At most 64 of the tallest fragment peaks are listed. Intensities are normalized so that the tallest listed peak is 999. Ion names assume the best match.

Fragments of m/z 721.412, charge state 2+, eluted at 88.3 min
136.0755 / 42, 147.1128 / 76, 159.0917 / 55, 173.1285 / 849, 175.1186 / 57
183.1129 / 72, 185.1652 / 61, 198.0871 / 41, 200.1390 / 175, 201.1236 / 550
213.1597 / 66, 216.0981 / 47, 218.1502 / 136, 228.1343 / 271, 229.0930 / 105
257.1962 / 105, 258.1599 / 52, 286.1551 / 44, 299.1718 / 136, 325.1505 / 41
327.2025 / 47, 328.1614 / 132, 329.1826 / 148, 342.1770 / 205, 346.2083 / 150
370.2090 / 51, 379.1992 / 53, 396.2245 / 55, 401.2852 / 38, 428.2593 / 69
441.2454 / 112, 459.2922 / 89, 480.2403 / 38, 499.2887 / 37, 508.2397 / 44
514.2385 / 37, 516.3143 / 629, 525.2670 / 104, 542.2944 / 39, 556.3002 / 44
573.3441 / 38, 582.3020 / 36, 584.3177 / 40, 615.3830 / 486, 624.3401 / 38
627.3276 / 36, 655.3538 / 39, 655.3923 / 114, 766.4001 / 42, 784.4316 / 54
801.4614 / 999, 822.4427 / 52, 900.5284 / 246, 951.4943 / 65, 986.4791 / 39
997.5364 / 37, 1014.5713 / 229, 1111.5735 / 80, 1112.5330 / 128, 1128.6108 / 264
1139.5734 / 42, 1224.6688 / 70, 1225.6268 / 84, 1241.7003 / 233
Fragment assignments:
147.1128  y1 +K
218.1502  y2 +A
346.2083  y3 +Q
459.2922  y4 +L
516.3143  y5 +G
615.3830  y6 +V
801.4614  y7 +W
900.5284  y8 +V
1014.5713  y9 +N
1128.6108  y10 +N
1241.7003  y11 +L
201.1236  b2 +TV
542.2944  b5 +LNN
1224.6688  b11
200.1390  y2-H2O
329.1826  y3-NH3
499.2887  y5-NH3
784.4316  y7-NH3
556.3002  y10-NH3^2+
183.1129  b2-H2O
525.2670  b5-NH3
624.3401  b6-NH3
173.1285  a2
185.1652  int VL-CO
213.1597  int VL
228.1343  int LN
229.0930  int NN
258.1599  int VW-CO
286.1551  int VW
299.1718  int GLQ
327.2025  int VLN
328.1614  int NNV
342.1770  int LNN
370.2090  int GLQA
441.2454  int VLNN
514.2385  int NNVW
159.0917  W immonium
Suggested sequence: TVLNNVWVGLQAK
Match probability: 99%
Elemental formula: C66H108N18O18 | Calculated monoisotopic mass: 1440.8089 Da | Intensity explained: 83% | Bonds covered: 11 of 12 | Neutral mass: 1440.809 Da

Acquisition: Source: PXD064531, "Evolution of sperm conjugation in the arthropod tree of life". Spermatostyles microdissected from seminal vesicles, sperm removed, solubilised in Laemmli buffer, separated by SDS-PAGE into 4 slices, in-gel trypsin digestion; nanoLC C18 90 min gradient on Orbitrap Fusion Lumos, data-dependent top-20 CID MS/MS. Sample conditions: organism: Cuerna striata; material: spermatostyles (pooled from several males); extract: SDS-PAGE gel slice, in-gel tryptic digest; fraction: gel slice 3. Peptides were produced with trypsin as the protease. The mass spectrometer was Orbitrap Fusion Lumos.